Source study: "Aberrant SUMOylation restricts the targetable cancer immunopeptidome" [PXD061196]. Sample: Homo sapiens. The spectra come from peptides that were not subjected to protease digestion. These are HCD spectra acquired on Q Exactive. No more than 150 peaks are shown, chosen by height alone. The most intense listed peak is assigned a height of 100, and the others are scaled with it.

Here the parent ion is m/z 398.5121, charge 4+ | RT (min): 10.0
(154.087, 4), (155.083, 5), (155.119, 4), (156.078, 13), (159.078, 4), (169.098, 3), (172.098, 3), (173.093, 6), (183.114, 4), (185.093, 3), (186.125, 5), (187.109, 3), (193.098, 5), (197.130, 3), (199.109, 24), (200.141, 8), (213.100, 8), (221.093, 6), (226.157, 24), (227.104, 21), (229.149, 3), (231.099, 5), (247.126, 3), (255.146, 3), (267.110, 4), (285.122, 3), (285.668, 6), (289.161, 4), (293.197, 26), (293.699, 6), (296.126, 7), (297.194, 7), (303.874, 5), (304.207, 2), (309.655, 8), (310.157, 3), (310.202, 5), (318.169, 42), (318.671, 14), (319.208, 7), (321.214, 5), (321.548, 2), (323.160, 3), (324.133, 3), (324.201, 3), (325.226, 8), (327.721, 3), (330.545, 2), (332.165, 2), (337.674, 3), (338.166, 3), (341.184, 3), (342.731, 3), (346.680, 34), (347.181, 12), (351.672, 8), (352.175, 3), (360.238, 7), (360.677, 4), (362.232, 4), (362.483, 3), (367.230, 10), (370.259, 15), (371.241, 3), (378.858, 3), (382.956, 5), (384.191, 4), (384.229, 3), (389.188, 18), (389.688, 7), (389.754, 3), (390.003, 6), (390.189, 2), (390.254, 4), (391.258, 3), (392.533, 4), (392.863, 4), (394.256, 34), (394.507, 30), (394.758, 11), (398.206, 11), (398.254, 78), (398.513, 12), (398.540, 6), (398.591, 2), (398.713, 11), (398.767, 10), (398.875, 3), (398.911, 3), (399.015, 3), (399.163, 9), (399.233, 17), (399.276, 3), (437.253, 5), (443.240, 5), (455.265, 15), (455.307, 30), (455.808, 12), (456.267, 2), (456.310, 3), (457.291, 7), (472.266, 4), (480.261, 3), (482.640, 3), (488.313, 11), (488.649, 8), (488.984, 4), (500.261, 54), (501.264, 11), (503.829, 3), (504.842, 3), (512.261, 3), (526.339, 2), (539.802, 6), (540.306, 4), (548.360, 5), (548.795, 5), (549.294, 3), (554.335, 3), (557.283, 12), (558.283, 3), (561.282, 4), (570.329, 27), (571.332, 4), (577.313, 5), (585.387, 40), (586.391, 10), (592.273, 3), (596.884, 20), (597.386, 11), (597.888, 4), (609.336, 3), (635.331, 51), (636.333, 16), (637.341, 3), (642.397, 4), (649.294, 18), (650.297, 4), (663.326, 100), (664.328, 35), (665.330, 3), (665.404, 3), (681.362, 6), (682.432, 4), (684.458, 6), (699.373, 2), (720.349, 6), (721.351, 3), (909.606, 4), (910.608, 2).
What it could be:
- KAAKPSVPKVPKGRK - 0.99
Mods: none; Formula: C72H131N23O17; Calculated mass: 1590.0093 Da; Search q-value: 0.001; Protein: Histone H1.10 (H1-10, Q92522)
Assignments: 585.387 [y5+]; 394.256 [p-NH3++++]; 394.507 [p-NH3++++ isotope]; 455.307 [y8++]; 293.197 [y5++]; 596.884 [y11++]; 398.513 [p++++]; 455.808 [y8++ isotope]; 488.313 [y14+++]; 394.758 [p-NH3++++ 2nd isotope]; 597.386 [y11++ isotope]; 586.391 [y5+ isotope]; 325.226 [internal-VPK]; 488.649 [y14+++ isotope]; 200.141 [b2+]; 297.194 [internal-AKP]; 360.238 [y3+]; 293.699 [y5++ isotope]; 684.458 [y6+]; 548.360 [y10++]; 303.874 [y8+++]; 909.606 [y8+]; 488.984 [y14+++ 2nd isotope]; 597.888 [y11++ 2nd isotope]; 183.114 [b2-NH3+]; 682.432 [b7+]; 456.310 [y8++ 2nd isotope]; 342.731 [y6++]; 384.229 [internal-AKPS]; 504.842 [y9++]; 665.404 [b7-NH3+]; 503.829 [b10++]; 910.608 [y8+ isotope]; 304.207 [y8+++ isotope]